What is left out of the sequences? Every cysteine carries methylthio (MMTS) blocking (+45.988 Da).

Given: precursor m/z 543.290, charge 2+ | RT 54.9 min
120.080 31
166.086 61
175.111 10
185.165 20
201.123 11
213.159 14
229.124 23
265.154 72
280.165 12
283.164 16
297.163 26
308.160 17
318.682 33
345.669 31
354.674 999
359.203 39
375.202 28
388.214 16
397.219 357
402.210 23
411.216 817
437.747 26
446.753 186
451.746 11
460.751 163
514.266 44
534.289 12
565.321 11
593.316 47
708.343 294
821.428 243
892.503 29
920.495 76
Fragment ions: 120.080: Imm-F, 166.086: y1+, 185.165: int(LV-CO), 213.159: int(LV), 265.154: y2+, 297.163: b5++, 345.669: b6-H2O++, 354.674: b6++, 359.203: b3+, 402.210: b7-H2O++, 411.216: b7++, 451.746: b8-H2O++, 460.751: b8++, 534.289: prec-H2O++, 565.321: a5+, 593.316: b5+, 708.343: b6+, 821.428: b7+, 892.503: a8+, 920.495: b8+
Top candidate: TTRPHDLVF
Reliability: 99%
Molecular formula: C49H76N14O14 | Monoisotopic mass: 1084.5665 Da | Intensity explained: 79% | Cleavages seen: 5 of 8 | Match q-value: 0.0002 | Precursor neutral mass: 1084.565 Da | Residues whose order the peaks leave open: T1-R3, P4-H5

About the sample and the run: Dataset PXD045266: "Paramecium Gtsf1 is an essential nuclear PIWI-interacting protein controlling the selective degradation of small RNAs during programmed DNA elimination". This sample is of Paramecium triaurelia origin. Recorded for this sample: strain: 51; material: whole cells; time: about 1.5 h before onset of autogamy; extract: anti-FLAG immunoprecipitation. Peptides were produced with trypsin as the protease. Instrument | LTQ Orbitrap Elite.